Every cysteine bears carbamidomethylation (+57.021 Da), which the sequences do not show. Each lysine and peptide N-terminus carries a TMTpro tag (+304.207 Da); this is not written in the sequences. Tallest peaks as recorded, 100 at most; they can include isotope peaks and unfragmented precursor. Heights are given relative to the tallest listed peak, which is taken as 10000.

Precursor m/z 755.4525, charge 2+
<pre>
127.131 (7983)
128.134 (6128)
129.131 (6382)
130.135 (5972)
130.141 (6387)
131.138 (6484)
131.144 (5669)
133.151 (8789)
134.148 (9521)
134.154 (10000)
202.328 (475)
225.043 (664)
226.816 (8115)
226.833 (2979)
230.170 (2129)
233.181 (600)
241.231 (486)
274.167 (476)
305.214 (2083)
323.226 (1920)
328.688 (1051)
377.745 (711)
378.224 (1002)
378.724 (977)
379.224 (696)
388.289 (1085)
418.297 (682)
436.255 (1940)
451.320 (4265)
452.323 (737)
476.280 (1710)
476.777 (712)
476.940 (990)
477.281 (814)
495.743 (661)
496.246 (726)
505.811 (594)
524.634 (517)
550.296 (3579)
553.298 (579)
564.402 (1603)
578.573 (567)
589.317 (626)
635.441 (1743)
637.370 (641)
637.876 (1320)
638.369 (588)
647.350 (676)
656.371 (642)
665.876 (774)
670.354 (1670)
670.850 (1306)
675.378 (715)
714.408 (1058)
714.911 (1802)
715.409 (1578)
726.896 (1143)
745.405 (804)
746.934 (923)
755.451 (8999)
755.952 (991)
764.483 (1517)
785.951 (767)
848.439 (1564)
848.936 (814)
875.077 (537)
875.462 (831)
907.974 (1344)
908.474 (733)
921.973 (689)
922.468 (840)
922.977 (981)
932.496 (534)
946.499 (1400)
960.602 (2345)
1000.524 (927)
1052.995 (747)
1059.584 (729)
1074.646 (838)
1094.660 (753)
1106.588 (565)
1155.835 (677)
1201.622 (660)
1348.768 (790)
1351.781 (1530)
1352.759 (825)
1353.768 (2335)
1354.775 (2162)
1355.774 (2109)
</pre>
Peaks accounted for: 451.32: y1 +K; 564.40: y2 +L; 635.44: y3 +A; 764.48: y4 +E; 960.60: y6 +PV; 1074.65: y7 +N; 436.26: b1 +M; 550.30: b2 +N; 647.35: b3 +P; 875.46: b5 +VE; 946.50: b6 +A; 1059.58: b7 +L; 746.93: parent-NH3(2+); 755.45: parent(2+); 305.21: intact tag; 127.13: reporter; 128.13: reporter; 129.13: reporter; 130.14: reporter; 130.14: reporter; 131.14: reporter; 131.14: reporter; 133.15: reporter; 134.15: reporter; 134.15: reporter; 452.32: y1 13C; 755.95: parent(2+) 13C
Assignment: MNPVEALK, 0.99
PTMs: only the fixed ones
Calculated mass: 1508.8882 Da
Matched intensity: 61%
Organism: Bdellovibrio bacteriovorus
Neutral mass: 1508.890 Da
Residues whose order the peaks leave open: none

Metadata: Sample: Bdellovibrio bacteriovorus HD100. The sample: strain: HD100 and K-12 MG1655; material: cell pellet; genotype: wild type; medium: Ca/HEPES buffer. The protease here was trypsin. Measurements were performed with Orbitrap Fusion Lumos as the instrument.